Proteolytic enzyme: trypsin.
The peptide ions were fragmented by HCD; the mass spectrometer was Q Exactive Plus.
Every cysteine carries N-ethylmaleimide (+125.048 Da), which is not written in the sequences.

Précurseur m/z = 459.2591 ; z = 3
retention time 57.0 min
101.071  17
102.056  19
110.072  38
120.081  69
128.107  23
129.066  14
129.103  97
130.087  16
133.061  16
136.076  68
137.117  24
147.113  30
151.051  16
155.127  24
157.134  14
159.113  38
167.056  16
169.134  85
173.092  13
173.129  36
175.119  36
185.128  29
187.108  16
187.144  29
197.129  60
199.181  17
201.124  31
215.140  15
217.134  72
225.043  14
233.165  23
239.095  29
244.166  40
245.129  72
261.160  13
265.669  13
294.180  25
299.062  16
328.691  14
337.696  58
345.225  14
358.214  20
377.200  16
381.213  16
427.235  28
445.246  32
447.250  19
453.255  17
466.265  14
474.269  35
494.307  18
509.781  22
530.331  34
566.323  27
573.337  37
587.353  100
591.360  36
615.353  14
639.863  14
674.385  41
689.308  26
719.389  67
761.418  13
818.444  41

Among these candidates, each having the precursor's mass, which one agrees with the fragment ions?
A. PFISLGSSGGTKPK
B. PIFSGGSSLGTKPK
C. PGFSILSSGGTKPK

A. The b and y ion matches total 19 for A, 9 for B and 12 for C.

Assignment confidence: 0.99
Marked peaks:
587.35  y6+
129.10  y1-H2O+
217.13  a2+
245.13  b2+
120.08  imm(F)
337.70  y7++
818.44  y9+
674.39  y7+
244.17  y2+
173.13  internal-IS-CO
530.33  y5+
445.25  b4+
201.12  internal-IS
147.11  y1+
427.24  b4-H2O+
566.32  y12++
294.18  y6++
233.17  internal-FI-CO
509.78  y11++
358.21  b3+
453.26  prec-H2O+++
381.21  y8++
130.09  y1-NH3+
466.27  y10++
615.35  b6+
639.86  y13++
328.69  y7-H2O++
261.16  internal-FI
761.42  y8+
265.67  y5++